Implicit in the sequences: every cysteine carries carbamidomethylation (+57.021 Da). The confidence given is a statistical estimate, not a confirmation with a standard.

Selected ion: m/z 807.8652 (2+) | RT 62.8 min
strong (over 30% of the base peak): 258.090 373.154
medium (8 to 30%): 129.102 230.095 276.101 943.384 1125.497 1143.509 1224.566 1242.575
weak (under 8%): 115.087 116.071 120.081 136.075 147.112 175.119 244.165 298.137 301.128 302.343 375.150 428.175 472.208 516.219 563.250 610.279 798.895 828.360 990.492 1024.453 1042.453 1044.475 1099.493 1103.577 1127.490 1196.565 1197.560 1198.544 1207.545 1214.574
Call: HYTNPSQDVTVPCP
Certainty: firm, 99%
Chemical formula: C69H103N19O24S
Backbone bonds with an ion: 9 of 13
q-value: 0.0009
Protein's organism: Homo sapiens
Ions assigned:
116.071: y1
136.075: imm(Y)
258.090: y2-H2O
276.101: y2
301.128: b2
373.154: y3
428.175: internal PSQD
516.219: b4
563.250: b10-H2O^2+
828.360: b7
943.384: b8
1024.453: b9-H2O
1042.453: b9
1099.493: y10
1125.497: b10-H2O
1143.509: b10
1214.574: a11
1224.566: b11-H2O
1242.575: b11

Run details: Digestion of the proteins employed trypsin.